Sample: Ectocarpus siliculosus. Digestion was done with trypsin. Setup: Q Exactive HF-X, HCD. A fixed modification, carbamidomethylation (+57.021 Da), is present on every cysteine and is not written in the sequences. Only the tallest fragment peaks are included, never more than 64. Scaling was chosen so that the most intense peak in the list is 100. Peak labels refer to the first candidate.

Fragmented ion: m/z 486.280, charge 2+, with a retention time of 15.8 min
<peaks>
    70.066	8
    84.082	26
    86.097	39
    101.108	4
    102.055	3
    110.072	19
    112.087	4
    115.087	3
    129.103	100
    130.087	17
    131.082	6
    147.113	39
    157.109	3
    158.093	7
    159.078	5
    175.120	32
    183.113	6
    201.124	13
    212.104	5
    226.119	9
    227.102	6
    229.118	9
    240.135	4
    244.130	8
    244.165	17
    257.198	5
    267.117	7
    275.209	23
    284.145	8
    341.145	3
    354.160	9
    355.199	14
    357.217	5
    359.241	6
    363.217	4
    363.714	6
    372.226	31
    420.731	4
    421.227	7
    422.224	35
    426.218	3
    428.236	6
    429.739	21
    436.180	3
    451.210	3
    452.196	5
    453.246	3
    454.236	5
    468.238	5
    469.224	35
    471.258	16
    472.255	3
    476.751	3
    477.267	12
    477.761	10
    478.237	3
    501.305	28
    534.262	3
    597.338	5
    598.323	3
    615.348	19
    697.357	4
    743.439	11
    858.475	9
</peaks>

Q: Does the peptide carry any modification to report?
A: None to report.

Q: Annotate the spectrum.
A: y1+ (147.113) | y2+ (275.209) | y4+ (501.305) | y5+ (615.348) | y6+ (743.439) | y6++ (372.226) | y7+ (858.475) | y7++ (429.739) | b2+ (229.118) | b3+ (357.217) | b4+ (471.258) | b6+ (697.357) | y1-H2O+ (129.103) | y1-NH3+ (130.087) | y2-H2O+ (257.198) | y5-H2O+ (597.338) | y5-NH3+ (598.323) | y6-H2O++ (363.217) | y6-NH3++ (363.714) | y7-H2O++ (420.731) | y7-NH3++ (421.227) | b4-H2O+ (453.246) | b4-NH3+ (454.236) | a2+ (201.124) | internal-NP (212.104) | internal-PE (227.102) | internal-DK (244.130) | internal-NPE (341.145) | internal-PEK (355.199) | immonium P (70.066) | immonium K-NH3 (84.082) | immonium L/I (86.097) | immonium K (101.108) | immonium E (102.055)

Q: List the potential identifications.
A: LDKNPEKK
Certainty: 99%
Alternatives: -

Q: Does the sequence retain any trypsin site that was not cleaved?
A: No cut occurred after K3 and K7, so the count is 2.

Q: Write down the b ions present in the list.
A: b2, b3, b4 and b6.

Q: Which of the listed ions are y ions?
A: y1, y2, y4, y5, y6 and y7.

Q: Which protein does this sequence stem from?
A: Light harvesting complex protein (LHCP25, D8LDT7), residues 177 to 184.